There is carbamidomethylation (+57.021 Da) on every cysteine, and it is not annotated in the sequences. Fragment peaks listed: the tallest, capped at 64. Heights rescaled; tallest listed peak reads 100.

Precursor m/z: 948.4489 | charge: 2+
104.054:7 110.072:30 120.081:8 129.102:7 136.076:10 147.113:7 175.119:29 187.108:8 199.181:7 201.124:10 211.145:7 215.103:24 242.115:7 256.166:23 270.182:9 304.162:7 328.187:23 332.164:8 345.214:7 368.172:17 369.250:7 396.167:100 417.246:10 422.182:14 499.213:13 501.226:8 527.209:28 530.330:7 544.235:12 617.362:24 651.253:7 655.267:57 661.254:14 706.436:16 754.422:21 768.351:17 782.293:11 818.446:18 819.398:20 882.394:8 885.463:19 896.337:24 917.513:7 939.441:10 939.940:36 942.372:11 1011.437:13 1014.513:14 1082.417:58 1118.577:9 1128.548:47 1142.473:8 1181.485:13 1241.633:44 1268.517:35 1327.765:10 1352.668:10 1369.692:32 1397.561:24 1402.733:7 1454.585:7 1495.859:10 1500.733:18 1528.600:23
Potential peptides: {"(-17.03)-QFHMQLNEMHSLLER": 0.99}
Modifications: cyclisation to pyroglutamate on the N-terminus
Calculated mass: 1894.8818 Da
Error: +0.8 ppm
Share of listed intensity explained: 58%
From protein: Protein NEDD1 (NEDD1, Q8NHV4)
Protein positions: 621-635
Protein's organism: Homo sapiens
Peak identities: 104.054 is Imm-M, 110.072 is Imm-H, 120.081 is Imm-F, 175.119 is y1, 201.124 is internal-SL, 304.162 is y2, 368.172 is a3, 396.167 is b3, 417.246 is y3, 499.213 is a4, 527.209 is b4, 530.330 is y4, 544.235 is internal-FHMQ, 617.362 is y5, 655.267 is b5, 754.422 is y6, 768.351 is b6, 819.398 is y13^2, 882.394 is b7, 885.463 is y7, 939.441 is precursor-H2O^2, 939.940 is precursor-NH3^2, 1011.437 is b8, 1014.513 is y8, 1128.548 is y9, 1142.473 is b9, 1241.633 is y10, 1352.668 is y11-NH3, 1369.692 is y11, 1500.733 is y12

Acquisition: This sample is of Homo sapiens origin. Sample conditions: material: bladder tissue; method: LC-MS/MS, Q Exactive HF. Proteolysis was carried out with trypsin. Peptides were fragmented with HCD.